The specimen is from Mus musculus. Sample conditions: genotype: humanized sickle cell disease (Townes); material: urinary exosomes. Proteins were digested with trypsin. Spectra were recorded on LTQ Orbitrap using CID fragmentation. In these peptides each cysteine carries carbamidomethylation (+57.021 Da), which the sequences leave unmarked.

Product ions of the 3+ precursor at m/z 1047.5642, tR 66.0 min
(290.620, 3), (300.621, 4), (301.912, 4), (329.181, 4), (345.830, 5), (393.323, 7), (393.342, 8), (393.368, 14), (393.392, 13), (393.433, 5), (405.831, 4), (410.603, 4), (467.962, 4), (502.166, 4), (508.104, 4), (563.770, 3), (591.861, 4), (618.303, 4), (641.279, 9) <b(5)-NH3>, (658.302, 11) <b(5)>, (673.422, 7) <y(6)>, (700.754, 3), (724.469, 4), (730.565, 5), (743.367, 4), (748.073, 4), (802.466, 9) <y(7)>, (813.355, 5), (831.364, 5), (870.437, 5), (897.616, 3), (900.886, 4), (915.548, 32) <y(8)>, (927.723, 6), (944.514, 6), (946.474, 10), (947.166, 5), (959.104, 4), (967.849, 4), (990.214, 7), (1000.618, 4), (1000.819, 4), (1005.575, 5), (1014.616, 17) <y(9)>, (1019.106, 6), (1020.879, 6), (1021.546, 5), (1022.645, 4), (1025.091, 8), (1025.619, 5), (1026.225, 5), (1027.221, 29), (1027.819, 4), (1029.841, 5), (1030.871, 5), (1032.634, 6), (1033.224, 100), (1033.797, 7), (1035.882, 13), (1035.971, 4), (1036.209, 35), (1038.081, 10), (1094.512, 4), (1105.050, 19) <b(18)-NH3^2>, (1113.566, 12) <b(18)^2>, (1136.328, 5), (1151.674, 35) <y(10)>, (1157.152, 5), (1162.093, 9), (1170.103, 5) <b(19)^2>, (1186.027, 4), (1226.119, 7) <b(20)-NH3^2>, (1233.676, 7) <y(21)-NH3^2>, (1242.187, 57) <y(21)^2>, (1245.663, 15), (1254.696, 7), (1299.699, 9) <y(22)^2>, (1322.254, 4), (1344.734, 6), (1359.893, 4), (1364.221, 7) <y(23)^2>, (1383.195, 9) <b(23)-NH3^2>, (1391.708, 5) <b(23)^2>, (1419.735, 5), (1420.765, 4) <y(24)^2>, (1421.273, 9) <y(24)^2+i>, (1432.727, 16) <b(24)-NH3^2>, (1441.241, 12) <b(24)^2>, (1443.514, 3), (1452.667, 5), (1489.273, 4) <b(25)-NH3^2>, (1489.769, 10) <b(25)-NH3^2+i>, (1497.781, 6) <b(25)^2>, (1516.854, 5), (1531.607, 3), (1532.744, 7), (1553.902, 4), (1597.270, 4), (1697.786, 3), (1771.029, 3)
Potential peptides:
1. EK[Carbamyl]IEDNGNFRLFLEQIHVLENSLVLK	0.30
2. [Carbamyl]-EKIEDNGNFRLFLEQIHVLENSLVLK	0.10
Localization is not certain.